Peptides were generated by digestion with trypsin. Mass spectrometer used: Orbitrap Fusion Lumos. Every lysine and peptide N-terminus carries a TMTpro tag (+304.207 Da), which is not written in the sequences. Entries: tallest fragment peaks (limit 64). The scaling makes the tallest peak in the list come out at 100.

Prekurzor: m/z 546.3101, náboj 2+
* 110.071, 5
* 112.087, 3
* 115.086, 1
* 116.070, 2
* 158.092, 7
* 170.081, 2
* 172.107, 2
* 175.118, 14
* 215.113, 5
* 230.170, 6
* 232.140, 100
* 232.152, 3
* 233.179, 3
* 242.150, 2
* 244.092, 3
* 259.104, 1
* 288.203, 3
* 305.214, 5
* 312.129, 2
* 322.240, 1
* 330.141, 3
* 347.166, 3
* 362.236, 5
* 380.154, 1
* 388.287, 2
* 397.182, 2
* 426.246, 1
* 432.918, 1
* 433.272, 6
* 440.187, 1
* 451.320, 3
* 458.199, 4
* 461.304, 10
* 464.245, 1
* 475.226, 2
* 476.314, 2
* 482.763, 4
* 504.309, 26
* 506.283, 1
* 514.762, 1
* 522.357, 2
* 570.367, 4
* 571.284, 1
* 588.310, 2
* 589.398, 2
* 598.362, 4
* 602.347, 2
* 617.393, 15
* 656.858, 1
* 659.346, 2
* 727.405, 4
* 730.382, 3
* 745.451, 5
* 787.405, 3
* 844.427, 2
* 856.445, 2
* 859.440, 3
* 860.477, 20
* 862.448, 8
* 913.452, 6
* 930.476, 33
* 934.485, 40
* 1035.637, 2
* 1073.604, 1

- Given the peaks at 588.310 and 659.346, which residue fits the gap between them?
  Here the gap is 71.036, a match for alanine (A) with its residue mass of 71.037.

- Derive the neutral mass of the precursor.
  Result 1090.606 Da; calc: (m/z − 1.00728) × 2.

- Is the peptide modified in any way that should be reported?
  None.

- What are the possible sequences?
  GAAIQDGR
Certainty: almost certain

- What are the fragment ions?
  175.118: y1, 232.140: y2, 347.166: y3, 475.226: y4, 588.310: y5, 659.346: y6, 730.382: y7, 362.236: b1, 433.272: b2, 504.309: b3, 617.393: b4, 745.451: b5, 860.477: b6, 158.092: y1-NH3, 215.113: y2-NH3, 330.141: y3-NH3, 458.199: y4-NH3, 571.284: y5-NH3, 476.314: a3, 589.398: a4, 242.150: internal IQ, 244.092: internal QD, 112.087: imm R-NH3, 305.214: whole tag

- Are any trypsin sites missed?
  No, none.